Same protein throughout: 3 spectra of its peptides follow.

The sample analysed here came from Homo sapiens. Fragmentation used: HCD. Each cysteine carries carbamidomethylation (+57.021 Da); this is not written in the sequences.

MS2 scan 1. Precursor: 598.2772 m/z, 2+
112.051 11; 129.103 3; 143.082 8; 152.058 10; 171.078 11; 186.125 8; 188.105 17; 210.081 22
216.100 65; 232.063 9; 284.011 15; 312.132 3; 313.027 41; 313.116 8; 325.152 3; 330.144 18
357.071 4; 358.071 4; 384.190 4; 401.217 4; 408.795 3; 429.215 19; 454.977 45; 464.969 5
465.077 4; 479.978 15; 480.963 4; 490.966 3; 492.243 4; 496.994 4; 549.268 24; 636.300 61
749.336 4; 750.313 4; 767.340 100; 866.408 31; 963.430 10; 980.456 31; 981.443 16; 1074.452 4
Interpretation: NTNVMSGSNGSK (confidence 99%)
Peak assignments:
112.051 11 ?; 129.103 3 y_1-H2O; 143.082 8 ?; 152.058 10 ?; 171.078 11 ?; 186.125 8 ?; 188.105 17 a_2; 210.081 22 ?
216.100 65 b_2; 232.063 9 ?; 284.011 15 ?; 312.132 3 b_3-H2O; 313.027 41 ?; 313.116 8 b_3-NH3; 325.152 3 ?; 330.144 18 b_3
357.071 4 ?; 358.071 4 ?; 384.190 4 ?; 401.217 4 a_4; 408.795 3 ?; 429.215 19 b_4; 454.977 45 ?; 464.969 5 ?
465.077 4 ?; 479.978 15 ?; 480.963 4 ?; 490.966 3 ?; 492.243 4 y_5; 496.994 4 ?; 549.268 24 y_6; 636.300 61 y_7
749.336 4 y_8-H2O; 750.313 4 y_8-NH3; 767.340 100 y_8; 866.408 31 y_9; 963.430 10 y_10-NH3; 980.456 31 y_10; 981.443 16 ?; 1074.452 4 ?

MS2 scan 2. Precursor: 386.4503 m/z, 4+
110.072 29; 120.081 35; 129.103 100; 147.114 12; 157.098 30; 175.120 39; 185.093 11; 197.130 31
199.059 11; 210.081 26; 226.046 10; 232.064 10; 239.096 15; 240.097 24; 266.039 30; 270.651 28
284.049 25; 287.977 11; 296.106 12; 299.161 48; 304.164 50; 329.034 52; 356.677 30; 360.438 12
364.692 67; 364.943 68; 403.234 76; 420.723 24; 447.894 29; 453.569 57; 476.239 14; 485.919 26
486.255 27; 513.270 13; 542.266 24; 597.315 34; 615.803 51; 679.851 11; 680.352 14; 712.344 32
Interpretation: SPKFNEKDGHVER (confidence 99%)
Peak assignments:
110.072 29 immonium H; 120.081 35 immonium F; 129.103 100 ?; 147.114 12 ?; 157.098 30 b_3(2+); 175.120 39 y_1; 185.093 11 b_2; 197.130 31 ?
199.059 11 ?; 210.081 26 ?; 226.046 10 ?; 232.064 10 ?; 239.096 15 ?; 240.097 24 ?; 266.039 30 ?; 270.651 28 y_4(2+)
284.049 25 ?; 287.977 11 ?; 296.106 12 ?; 299.161 48 y_5(2+); 304.164 50 y_2; 329.034 52 ?; 356.677 30 y_6(2+); 360.438 12 ?
364.692 67 y_12(4+); 364.943 68 y_12(4+) isotope; 403.234 76 y_3; 420.723 24 y_7(2+); 447.894 29 ?; 453.569 57 y_11(3+); 476.239 14 y_8-H2O(2+); 485.919 26 y_12(3+)
486.255 27 y_12(3+) isotope; 513.270 13 ?; 542.266 24 y_9(2+); 597.315 34 y_5; 615.803 51 y_10(2+); 679.851 11 y_11(2+); 680.352 14 y_11(2+) isotope; 712.344 32 y_6

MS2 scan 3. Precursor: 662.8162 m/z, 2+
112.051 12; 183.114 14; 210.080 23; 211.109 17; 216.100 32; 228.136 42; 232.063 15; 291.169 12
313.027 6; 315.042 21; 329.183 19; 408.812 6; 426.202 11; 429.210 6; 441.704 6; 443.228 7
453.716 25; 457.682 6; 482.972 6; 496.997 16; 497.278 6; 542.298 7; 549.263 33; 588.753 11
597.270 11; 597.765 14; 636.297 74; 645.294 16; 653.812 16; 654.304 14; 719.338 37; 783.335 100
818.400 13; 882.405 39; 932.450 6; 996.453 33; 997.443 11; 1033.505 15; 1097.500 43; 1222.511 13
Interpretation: LNTNVM[Oxidation]SGSNGSK (confidence 99%)
Peak assignments:
112.051 12 ?; 183.114 14 ?; 210.080 23 ?; 211.109 17 b_2-NH3; 216.100 32 internal NT; 228.136 42 b_2; 232.063 15 ?; 291.169 12 y_3
313.027 6 ?; 315.042 21 ?; 329.183 19 b_3; 408.812 6 ?; 426.202 11 b_4-NH3; 429.210 6 internal NTNV; 441.704 6 y_9(2+); 443.228 7 b_4
453.716 25 ?; 457.682 6 ?; 482.972 6 ?; 496.997 16 ?; 497.278 6 ?; 542.298 7 b_5; 549.263 33 y_6; 588.753 11 ?
597.270 11 y_12-H2O(2+); 597.765 14 y_12-NH3(2+); 636.297 74 y_7; 645.294 16 ?; 653.812 16 prec-H2O(2+); 654.304 14 prec-NH3(2+); 719.338 37 y_8-CH4SO; 783.335 100 y_8
818.400 13 y_9-CH4SO; 882.405 39 y_9; 932.450 6 y_10-CH4SO; 996.453 33 y_10; 997.443 11 ?; 1033.505 15 y_11-CH4SO; 1097.500 43 y_11; 1222.511 13 ?

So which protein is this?
ADP-ribose pyrophosphatase, mitochondrial (NUDT9, Q9BW91).

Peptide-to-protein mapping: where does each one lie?
LNTNVMSGSNGSK (46-58), NTNVMSGSNGSK (47-58), SPKFNEKDGHVER (121-133).

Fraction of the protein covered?
They cover 7% of the protein, 26 of its 350 residues.